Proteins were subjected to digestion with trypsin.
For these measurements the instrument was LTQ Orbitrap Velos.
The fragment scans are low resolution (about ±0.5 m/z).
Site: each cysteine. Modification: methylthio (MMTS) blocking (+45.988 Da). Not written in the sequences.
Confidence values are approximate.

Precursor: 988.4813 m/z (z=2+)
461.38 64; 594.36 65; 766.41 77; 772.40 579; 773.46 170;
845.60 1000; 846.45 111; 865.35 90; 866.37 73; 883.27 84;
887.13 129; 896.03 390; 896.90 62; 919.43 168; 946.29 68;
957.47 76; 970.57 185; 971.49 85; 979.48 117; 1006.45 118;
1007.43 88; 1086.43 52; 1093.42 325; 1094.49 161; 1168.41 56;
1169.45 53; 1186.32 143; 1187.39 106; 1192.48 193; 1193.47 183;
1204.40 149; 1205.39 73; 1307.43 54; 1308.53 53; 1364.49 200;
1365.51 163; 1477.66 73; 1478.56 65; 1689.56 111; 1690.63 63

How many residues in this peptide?
The peptide is 19 residues long.

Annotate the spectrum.
845.60: y(16)(2+), 772.40: y(7), 896.03: y(17)(2+), 1093.42: y(10), 1364.49: y(13), 1192.48: y(11), 970.57: b(10), 1193.47: y(11) M+1, 773.46: y(7) M+1, 919.43: y(8), 1365.51: y(13) M+1, 1094.49: y(10) M+1, 1204.40: b(12), 1186.32: b(12)-H2O, 1006.45: y(9), 979.48: p-H2O(2+), 1689.56: y(16), 865.35: b(9)-H2O, 1007.43: y(9) M+1, 971.49: b(10) M+1, 883.27: b(9), 766.41: b(8)-H2O, 1477.66: y(14), 1205.39: b(12) M+1, 594.36: b(6)-H2O, 1478.56: y(14) M+1, 1690.63: y(16) M+1, 1307.43: y(12), 1308.53: y(12) M+1

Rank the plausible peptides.
GQTPDLGDVSSFPTLDQAK
Confidence in the match: 0.99
Next best: none in contention

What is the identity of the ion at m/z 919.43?
mz=919.43; ion=y(8); description=the last 8 residues (FPTLDQAK), charge 1+

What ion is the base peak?
Peak m/z 845.60 -> y(16)(2+): the last 16 residues (PDLGDVSSFPTLDQAK), charge 2+.

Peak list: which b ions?
b9, b10 and b12.